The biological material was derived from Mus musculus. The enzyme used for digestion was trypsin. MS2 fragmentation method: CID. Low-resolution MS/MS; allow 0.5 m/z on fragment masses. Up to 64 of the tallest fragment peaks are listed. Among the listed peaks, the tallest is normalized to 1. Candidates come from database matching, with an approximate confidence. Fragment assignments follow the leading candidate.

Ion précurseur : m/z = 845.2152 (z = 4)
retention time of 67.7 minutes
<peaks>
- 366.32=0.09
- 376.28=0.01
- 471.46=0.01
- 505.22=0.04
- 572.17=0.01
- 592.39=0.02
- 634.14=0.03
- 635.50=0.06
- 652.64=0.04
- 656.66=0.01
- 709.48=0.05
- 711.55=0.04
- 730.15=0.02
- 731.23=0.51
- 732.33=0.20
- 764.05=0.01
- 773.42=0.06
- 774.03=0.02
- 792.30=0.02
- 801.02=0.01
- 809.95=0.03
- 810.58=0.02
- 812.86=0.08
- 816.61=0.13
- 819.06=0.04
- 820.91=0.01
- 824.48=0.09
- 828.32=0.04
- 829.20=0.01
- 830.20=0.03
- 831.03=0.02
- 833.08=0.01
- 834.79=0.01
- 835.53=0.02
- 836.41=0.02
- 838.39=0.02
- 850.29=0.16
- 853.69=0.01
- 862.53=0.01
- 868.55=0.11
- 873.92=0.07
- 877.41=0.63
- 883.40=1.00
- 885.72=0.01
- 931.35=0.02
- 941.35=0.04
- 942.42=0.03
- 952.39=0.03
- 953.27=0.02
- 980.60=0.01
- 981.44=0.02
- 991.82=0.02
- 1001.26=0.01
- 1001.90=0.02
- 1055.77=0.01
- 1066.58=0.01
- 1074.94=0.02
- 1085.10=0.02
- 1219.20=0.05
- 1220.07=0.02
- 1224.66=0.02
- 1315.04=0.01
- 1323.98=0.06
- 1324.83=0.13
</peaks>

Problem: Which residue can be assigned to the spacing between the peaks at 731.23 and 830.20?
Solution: The observed gap, 98.97, agrees with the residue mass of valine (V), 99.07.

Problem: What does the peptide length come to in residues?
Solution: A total of 22 residues.

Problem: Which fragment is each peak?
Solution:
- y4^2+, 366.32
- y2, 505.22
- y3, 634.14
- b9^2+, 652.64
- b10^2+, 709.48
- y4, 731.23
- y4 isotope, 732.33
- b16^3+, 816.61
- b5, 828.32
- b5 isotope, 829.20
- y5, 830.20
- y5 isotope, 831.03
- b17^3+, 850.29
- b18^3+, 883.40
- b6, 941.35
- b6 isotope, 942.42
- b12^2+, 952.39
- y16^2+, 1219.20
- b18^2+, 1323.98

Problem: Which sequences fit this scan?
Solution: {"(+229.16)-TQIQQLPEHIK(+229.16)EPMWETVPEEK(+229.16)": 0.99}

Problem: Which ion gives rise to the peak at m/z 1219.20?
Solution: m/z 1219.20 is labelled y16^2+, which refers to the last 16 residues (PEHIKEPMWETVPEEK), charge 2+.

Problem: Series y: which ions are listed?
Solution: y2, y3, y4, y5 and y16.

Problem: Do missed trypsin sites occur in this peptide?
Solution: n = 1; after K11.

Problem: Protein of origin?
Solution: Small ribosomal subunit protein uS10m (Mrps10, Q80ZK0), residues 134 to 155.